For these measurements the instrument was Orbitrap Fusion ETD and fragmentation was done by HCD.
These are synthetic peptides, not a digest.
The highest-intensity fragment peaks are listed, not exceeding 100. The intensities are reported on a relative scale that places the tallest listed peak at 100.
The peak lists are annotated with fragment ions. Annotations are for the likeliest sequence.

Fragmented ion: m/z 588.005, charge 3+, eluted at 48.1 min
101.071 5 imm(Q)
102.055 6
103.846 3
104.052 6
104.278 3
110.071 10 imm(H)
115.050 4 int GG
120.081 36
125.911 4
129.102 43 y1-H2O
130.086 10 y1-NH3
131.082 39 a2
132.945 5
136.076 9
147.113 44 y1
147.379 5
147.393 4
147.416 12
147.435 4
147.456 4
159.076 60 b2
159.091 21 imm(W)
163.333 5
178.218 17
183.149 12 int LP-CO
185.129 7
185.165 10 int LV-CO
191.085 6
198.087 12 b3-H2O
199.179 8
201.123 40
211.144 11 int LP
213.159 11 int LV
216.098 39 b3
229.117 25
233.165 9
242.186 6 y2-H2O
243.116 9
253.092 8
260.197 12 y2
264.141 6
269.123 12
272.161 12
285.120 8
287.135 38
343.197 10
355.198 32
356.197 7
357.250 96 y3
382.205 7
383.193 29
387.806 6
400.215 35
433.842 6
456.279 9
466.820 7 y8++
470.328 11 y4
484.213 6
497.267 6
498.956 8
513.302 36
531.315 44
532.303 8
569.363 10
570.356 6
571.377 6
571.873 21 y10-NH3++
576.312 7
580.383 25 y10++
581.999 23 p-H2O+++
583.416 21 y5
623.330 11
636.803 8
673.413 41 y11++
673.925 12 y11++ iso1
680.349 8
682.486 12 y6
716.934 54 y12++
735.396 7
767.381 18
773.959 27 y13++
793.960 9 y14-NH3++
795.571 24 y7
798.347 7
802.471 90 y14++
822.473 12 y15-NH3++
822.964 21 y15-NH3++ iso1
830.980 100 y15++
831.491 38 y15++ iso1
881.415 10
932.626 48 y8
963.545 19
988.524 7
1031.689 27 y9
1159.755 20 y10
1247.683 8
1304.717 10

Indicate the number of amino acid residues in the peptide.
Number of residues: 16.

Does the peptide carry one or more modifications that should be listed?
No, none.

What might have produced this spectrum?
TGGNSWQVHLVLLPIK (confidence 0.99)

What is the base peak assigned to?
The peak at m/z 830.980 is y15++: the last 15 residues (GGNSWQVHLVLLPIK), charge 2+.

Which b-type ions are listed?
b2 and b3.

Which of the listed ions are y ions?
y1, y2, y3, y4, y5, y6, y7, y8, y9, y10, y11, y12, y13, y14 and y15.